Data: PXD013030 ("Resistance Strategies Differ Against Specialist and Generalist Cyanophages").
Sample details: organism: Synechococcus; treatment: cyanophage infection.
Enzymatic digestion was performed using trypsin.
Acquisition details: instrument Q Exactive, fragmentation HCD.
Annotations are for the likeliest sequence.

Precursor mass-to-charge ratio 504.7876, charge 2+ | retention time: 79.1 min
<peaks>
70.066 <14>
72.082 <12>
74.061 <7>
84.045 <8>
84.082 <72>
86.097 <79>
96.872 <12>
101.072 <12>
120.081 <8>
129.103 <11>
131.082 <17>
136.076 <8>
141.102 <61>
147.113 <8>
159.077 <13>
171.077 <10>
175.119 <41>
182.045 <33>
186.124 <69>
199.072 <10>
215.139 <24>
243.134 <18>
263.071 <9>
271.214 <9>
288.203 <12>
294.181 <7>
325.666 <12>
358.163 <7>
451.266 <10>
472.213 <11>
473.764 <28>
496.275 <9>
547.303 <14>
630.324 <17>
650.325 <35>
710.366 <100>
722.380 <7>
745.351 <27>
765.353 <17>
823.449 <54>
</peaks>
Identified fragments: 175.119 = y1 +R | 288.203 = y2 +L | 547.303 = y4 +C(cam)V | 710.366 = y5 +Y | 823.449 = y6 +I | 271.214 = a2 | 496.275 = p-NH3++ | 72.082 = imm. V | 86.097 = imm. L/I | 136.076 = imm. Y
Matches:
#1 K(cam)IYC(cam)VLR - 45%
#2 (cam)-KIYC(cam)VLR - 40%
Neutral mass: 1007.561 Da